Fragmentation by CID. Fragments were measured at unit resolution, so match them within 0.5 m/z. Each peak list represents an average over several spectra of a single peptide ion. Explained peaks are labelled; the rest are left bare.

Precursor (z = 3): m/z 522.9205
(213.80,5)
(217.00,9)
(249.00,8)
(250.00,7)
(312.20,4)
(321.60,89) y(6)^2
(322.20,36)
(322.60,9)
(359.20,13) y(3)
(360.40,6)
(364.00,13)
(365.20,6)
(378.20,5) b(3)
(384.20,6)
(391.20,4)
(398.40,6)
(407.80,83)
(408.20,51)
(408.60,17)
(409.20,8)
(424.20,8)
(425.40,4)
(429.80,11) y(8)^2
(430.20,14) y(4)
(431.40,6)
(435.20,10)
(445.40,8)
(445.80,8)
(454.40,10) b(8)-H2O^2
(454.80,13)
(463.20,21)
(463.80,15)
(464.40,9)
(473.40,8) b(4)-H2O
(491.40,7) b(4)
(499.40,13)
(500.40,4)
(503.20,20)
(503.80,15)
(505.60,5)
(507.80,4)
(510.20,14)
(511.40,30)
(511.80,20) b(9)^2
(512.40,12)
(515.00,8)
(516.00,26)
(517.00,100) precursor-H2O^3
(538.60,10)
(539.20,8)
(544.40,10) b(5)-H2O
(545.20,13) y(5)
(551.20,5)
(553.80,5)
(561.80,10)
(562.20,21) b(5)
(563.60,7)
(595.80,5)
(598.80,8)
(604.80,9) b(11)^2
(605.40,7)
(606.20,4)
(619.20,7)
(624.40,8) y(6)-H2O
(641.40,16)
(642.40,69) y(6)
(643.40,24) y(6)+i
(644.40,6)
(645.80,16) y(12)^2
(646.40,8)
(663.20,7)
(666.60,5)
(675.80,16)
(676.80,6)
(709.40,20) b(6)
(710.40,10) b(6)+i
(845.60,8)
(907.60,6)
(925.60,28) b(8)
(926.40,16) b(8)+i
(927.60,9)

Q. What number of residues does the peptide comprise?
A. 14 residues.

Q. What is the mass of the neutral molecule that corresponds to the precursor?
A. Neutral mass = 3 × (m/z − 1.00728) = 1565.740 Da.

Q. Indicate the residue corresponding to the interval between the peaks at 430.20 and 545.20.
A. Subtraction gives 115.00, which matches the residue mass of aspartate (D) (115.03).

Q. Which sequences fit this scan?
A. {"LYTLAM(+15.99)TDPDAPSR": "99%"}

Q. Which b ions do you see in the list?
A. b3, b4, b5, b6, b8, b9 and b11.